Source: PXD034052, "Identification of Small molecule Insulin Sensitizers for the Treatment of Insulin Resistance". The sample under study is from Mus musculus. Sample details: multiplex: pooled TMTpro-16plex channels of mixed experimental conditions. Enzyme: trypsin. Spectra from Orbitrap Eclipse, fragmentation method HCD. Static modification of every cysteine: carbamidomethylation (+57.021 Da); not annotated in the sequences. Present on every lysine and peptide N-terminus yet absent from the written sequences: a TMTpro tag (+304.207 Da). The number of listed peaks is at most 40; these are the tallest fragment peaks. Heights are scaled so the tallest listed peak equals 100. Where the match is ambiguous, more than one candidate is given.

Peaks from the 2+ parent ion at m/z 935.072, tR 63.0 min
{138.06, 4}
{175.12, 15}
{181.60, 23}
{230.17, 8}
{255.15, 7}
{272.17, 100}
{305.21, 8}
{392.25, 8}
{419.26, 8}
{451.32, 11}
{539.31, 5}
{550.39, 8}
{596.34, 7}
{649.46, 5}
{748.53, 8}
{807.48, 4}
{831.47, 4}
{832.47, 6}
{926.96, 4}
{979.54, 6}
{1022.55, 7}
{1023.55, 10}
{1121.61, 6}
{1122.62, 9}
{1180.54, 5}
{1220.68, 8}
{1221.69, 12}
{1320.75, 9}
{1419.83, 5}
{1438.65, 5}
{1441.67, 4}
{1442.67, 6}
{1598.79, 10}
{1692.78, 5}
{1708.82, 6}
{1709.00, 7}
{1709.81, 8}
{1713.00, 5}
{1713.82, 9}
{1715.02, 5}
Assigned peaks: 1221.69 b9+ iso1 | 451.32 y1+ | 748.53 y4+ | 550.39 y2+ | 1220.68 b9+ | 305.21 intact tag | 392.25 b1+ | 596.34 b3+ | 1022.55 b7+ | 1121.61 b8+ | 539.31 b2+ | 649.46 y3+
Candidates:
1) SFGPISEVVVVK	near certain
Mods: only the fixed ones
Chemical formula: C75[13C]14H147N15[15N]4O23
Monoisotopic mass: 1868.1268 Da
Share of listed intensity explained: 24%
Bonds covered: 8 of 11
Protein's organism: Mus musculus
Stretches of unproven order: P4-E7